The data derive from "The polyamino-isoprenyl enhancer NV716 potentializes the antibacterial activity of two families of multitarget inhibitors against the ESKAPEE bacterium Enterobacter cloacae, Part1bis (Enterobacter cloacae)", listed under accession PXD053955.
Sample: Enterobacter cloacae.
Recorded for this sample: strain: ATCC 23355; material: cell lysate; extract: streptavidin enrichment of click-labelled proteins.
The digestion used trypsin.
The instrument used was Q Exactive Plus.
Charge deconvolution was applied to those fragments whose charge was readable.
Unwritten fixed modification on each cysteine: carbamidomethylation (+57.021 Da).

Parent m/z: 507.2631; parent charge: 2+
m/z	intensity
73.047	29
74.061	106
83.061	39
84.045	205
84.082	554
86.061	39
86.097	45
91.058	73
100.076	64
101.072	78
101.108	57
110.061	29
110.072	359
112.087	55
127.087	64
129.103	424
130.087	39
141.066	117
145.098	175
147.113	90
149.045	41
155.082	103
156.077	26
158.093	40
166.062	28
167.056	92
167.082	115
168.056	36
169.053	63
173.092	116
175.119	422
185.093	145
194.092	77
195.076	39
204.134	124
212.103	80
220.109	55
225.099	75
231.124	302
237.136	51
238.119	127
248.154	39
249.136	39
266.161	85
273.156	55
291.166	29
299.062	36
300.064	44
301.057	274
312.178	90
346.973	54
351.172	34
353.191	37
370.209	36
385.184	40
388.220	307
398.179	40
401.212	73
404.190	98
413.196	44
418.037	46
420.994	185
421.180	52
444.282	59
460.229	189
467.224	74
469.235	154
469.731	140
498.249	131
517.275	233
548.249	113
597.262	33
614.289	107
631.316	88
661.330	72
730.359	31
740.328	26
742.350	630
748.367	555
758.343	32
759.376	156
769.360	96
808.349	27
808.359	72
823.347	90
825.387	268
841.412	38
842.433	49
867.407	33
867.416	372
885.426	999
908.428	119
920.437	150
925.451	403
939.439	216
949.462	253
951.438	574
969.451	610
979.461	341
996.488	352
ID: KHSICPSGK
Confidence: confident
Alternative assignments: n/a
Molecular formula: C42H72N14O13S
Calculated mass: 1012.5124 Da
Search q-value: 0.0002
Observed mass: 1012.512 Da
Peak identities: 84.08 = imm. K-17; 86.10 = imm. L/I; 101.11 = a1; 110.07 = imm. H; 129.10 = y1-18; 130.09 = y1-17; 147.11 = y1; 204.13 = y2; 248.15 = b2-18; 249.14 = b2-17; 266.16 = b2; 273.16 = y3-18; 291.17 = y3; 353.19 = b3; 370.21 = y4-18; 388.22 = y4; 548.25 = y5; 661.33 = y6; 730.36 = y7-18; 748.37 = y7; 867.42 = b8; 885.43 = y8